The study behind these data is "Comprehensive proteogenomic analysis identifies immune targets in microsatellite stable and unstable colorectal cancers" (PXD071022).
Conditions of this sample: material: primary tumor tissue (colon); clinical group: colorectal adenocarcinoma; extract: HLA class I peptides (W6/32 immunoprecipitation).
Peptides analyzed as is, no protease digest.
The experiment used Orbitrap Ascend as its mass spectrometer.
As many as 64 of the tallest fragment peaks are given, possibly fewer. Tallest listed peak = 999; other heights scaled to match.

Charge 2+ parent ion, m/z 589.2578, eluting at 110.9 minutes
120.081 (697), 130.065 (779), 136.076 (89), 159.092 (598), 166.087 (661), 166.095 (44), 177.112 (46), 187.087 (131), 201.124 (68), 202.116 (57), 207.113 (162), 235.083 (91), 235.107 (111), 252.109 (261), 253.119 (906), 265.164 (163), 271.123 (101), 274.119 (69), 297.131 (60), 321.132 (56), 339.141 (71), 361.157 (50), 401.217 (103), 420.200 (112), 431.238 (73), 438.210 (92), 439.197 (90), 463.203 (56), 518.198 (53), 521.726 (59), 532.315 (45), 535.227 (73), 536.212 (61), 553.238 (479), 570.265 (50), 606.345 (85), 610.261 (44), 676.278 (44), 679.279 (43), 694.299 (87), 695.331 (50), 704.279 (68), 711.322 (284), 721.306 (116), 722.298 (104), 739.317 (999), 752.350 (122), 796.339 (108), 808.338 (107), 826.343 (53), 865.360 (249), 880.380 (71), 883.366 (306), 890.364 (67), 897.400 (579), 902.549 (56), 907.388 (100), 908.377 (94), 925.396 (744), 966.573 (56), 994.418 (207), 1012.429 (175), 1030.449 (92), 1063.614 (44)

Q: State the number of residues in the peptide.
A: Its length is 9 residues.

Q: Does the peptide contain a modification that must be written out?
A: Negative.

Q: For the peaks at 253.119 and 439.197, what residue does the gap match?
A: The gap amounts to 186.078; the matching residue is tryptophan (W) at residue mass 186.079.

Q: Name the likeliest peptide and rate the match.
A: NHSVDWWSF (confidence 99%)

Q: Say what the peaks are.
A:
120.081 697 immonium F
130.065 779 none
136.076 89 none
159.092 598 immonium W
166.087 661 y1
166.095 44 none
177.112 46 none
187.087 131 none
201.124 68 none
202.116 57 none
207.113 162 none
235.083 91 b2-NH3
235.107 111 y2-H2O
252.109 261 b2
253.119 906 y2
265.164 163 none
271.123 101 none
274.119 69 int(WS)
297.131 60 none
321.132 56 b3-H2O
339.141 71 b3
361.157 50 b6-H2O(2+)
401.217 103 none
420.200 112 b4-H2O
431.238 73 none
438.210 92 b4
439.197 90 y3
463.203 56 b7(2+)
518.198 53 none
521.726 59 none
532.315 45 none
535.227 73 b5-H2O
536.212 61 b5-NH3
553.238 479 b5
570.265 50 none
606.345 85 none
610.261 44 none
676.278 44 none
679.279 43 none
694.299 87 none
695.331 50 none
704.279 68 none
711.322 284 a6
721.306 116 b6-H2O
722.298 104 none
739.317 999 b6
752.350 122 none
796.339 108 none
808.338 107 none
826.343 53 none
865.360 249 none
880.380 71 none
883.366 306 none
890.364 67 none
897.400 579 a7
902.549 56 none
907.388 100 b7-H2O
908.377 94 b7-NH3
925.396 744 b7
966.573 56 none
994.418 207 b8-H2O
1012.429 175 b8
1030.449 92 none
1063.614 44 none